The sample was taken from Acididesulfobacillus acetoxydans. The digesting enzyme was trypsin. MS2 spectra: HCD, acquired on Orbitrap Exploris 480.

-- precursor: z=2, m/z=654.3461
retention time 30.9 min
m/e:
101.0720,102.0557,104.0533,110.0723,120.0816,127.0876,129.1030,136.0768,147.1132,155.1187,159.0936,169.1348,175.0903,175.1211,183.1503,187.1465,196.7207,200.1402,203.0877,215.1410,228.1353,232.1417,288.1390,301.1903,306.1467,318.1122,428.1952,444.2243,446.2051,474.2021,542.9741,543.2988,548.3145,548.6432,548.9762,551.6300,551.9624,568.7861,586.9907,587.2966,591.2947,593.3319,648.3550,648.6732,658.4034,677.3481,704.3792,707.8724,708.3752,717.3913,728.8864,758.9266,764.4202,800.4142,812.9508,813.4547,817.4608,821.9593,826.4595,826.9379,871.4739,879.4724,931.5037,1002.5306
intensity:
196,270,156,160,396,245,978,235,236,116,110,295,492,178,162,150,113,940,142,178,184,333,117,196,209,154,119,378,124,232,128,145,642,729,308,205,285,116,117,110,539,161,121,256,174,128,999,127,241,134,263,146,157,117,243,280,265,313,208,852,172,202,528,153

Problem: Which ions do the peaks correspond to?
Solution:
- y1, 175.1211
- y2, 232.1417
- y4, 444.2243
- y5, 591.2947
- y6, 704.3792
- y7, 817.4608
- y8, 931.5037
- y9, 1002.5306
- b3, 306.1467
- b7, 717.3913
- y10-H2O^2+, 543.2988
- b3-H2O, 288.1390
- b5-NH3, 474.2021
- b6-NH3, 587.2966
- imm. F, 120.0816

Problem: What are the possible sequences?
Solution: FGTANILFPDGR - 0.99

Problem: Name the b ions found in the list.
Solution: b3 and b7.

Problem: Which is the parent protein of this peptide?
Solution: Alanine-tRNA ligase (DEACI_2567, A0A8S0Y3H2), residues 525 to 536.

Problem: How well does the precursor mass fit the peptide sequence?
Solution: Theory gives m/z 654.3408; the error is then +8.1 ppm.

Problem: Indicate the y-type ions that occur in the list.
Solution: y1, y2, y4, y5, y6, y7, y8 and y9.